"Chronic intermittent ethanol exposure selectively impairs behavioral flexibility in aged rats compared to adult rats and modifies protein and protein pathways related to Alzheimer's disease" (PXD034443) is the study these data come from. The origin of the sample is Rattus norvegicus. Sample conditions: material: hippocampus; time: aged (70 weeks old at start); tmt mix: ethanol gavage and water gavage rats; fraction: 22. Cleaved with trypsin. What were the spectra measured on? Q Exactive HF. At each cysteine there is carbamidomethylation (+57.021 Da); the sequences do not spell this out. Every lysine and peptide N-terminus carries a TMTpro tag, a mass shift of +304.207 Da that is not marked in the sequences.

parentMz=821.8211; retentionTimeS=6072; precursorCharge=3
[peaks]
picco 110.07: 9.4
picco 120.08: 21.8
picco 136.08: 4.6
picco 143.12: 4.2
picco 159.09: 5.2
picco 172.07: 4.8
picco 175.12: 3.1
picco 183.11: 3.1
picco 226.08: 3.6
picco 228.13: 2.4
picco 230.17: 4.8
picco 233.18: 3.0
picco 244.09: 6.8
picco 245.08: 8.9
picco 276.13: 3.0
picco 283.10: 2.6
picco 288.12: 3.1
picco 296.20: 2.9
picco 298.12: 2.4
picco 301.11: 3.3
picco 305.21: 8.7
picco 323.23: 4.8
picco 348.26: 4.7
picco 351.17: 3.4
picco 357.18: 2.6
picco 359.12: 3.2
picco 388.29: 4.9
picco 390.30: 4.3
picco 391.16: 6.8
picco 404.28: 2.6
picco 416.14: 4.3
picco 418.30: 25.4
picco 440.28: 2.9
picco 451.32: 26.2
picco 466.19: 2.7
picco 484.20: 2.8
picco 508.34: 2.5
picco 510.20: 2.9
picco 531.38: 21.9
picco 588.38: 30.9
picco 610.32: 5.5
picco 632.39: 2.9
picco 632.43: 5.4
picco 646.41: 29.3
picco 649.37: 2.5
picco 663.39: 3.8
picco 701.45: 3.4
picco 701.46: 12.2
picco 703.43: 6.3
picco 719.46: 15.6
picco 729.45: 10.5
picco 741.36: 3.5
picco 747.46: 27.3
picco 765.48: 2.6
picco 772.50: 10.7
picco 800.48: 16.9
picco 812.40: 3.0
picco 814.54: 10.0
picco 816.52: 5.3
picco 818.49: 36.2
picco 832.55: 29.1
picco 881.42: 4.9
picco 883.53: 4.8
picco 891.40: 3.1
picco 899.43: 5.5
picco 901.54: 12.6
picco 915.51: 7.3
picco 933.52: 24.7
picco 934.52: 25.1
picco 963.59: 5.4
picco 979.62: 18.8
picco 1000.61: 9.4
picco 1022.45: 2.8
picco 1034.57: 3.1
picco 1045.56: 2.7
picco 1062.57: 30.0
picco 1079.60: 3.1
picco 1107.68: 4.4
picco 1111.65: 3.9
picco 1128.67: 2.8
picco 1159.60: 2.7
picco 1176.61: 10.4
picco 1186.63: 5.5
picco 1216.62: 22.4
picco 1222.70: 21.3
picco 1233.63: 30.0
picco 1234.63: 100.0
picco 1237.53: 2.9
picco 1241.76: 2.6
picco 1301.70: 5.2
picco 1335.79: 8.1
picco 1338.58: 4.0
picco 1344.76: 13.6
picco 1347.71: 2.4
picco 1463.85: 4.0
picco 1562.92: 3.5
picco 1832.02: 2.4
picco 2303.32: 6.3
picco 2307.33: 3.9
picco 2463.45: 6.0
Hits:
  LLTSLFQDLQVEALHK, 99%
Calculated monoisotopic mass: 2462.4394 Da
Neutral mass: 2462.441 Da
Annotated peaks:
451.32	y(1)+
588.38	y(2)+
701.46	y(3)+
772.50	y(4)+
901.54	y(5)+
1000.61	y(6)+
1128.67	y(7)+
1241.76	y(8)+
1832.02	y(13)+
418.30	b(1)+
531.38	b(2)+
632.43	b(3)+
719.46	b(4)+
832.55	b(5)+
979.62	b(6)+
1107.68	b(7)+
1222.70	b(8)+
1335.79	b(9)+
1463.85	b(10)+
1562.92	b(11)+
883.53	y(5)-H2O+
1111.65	y(7)-NH3+
701.45	b(4)-H2O+
814.54	b(5)-H2O+
390.30	a(1)+
2463.45	p+
357.18	internal QDL
391.16	internal FQD
110.07	imm. H
120.08	imm. F
305.21	intact tag